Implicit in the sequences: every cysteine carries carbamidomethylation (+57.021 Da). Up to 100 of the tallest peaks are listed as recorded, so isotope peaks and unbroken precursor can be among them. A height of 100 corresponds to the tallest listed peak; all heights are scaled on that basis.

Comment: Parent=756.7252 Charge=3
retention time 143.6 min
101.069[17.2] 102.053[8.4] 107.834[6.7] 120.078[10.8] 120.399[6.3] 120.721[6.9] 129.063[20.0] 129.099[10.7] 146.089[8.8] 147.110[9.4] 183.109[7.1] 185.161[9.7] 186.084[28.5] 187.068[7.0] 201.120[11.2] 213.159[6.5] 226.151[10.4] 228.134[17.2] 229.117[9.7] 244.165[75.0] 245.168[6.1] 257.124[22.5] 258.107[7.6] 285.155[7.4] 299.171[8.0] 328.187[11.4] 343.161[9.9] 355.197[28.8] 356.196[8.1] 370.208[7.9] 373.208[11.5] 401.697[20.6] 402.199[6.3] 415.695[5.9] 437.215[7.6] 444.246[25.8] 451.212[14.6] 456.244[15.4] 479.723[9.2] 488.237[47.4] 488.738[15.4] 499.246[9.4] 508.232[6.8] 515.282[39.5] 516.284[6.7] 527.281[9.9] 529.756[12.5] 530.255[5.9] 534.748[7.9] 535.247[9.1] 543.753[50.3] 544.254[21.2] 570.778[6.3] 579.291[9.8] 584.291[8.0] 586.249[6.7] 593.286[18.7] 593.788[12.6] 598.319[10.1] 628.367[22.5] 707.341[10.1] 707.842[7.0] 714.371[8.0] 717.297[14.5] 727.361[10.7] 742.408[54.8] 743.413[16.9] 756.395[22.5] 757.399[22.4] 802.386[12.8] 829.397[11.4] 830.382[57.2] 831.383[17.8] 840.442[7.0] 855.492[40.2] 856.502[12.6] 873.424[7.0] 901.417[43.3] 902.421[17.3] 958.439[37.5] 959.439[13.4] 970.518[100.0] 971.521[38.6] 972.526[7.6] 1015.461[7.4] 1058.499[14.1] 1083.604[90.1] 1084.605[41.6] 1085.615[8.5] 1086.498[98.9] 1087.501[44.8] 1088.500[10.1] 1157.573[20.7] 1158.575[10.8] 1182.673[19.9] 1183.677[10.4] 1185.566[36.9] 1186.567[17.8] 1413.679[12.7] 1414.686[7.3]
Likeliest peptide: AGEDGRMIAGQVLDINLAAEPK (prob. 99%)
Modified residues: none
Formula: C96H162N28O33S
Error: -1.9 ppm
Explained intensity: 77%
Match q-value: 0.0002
Precursor neutral mass: 2267.154 Da
Peptide ends: one end was not made by the enzyme
Residues whose order the peaks leave open: A1-E3, D4-M7, P21-K22
Peak identities: a2 at 101.069, internal VL at 213.159, internal QV at 228.134, internal LD at 229.117, y2 at 244.165, y2 iso1 at 245.168, internal AGQ at 257.124, b3 at 258.107, internal GQV at 285.155, internal NLA at 299.171, internal VLD at 328.187, internal DIN at 343.161, y3-H2O at 355.197, internal IAGQ at 370.208, y3 at 373.208, b8++ at 415.695, y4 at 444.246, b9++ at 451.212, internal QVLD at 456.244, b10++ at 479.723, y5 at 515.282, y5 iso1 at 516.284, b11-H2O++ at 534.748, b11-H2O++ iso1 at 535.247, b11++ at 543.753, b11++ iso1 at 544.254, b12++ at 593.286, b12++ iso1 at 593.788, y6 at 628.367, b14++ at 707.341, b14++ iso1 at 707.842, b7 at 717.297, y7 at 742.408, y7 iso1 at 743.413, a8 at 802.386, b8 at 830.382, b8 iso1 at 831.383, y8 at 855.492, y8 iso1 at 856.502, a9 at 873.424, b9 at 901.417, b9 iso1 at 902.421, b10 at 958.439, b10 iso1 at 959.439, y9 at 970.518, y9 iso1 at 971.521, y9 iso2 at 972.526, a11 at 1058.499, y10 at 1083.604, y10 iso1 at 1084.605, y10 iso2 at 1085.615, b11 at 1086.498, b11 iso1 at 1087.501, b11 iso2 at 1088.500, a12 at 1157.573, a12 iso1 at 1158.575, y11 at 1182.673, y11 iso1 at 1183.677, b12 at 1185.566, b12 iso1 at 1186.567, b14 at 1413.679, b14 iso1 at 1414.686

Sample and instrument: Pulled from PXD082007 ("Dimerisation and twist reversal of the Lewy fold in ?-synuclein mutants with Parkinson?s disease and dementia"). Source organism: Homo sapiens. Sample conditions: material: brain; extract: sarkosyl-insoluble fraction; method: label-free LC-MS/MS, Q Exactive Plus. Protein digestion was performed with trypsin. Fragmentation was carried out by HCD.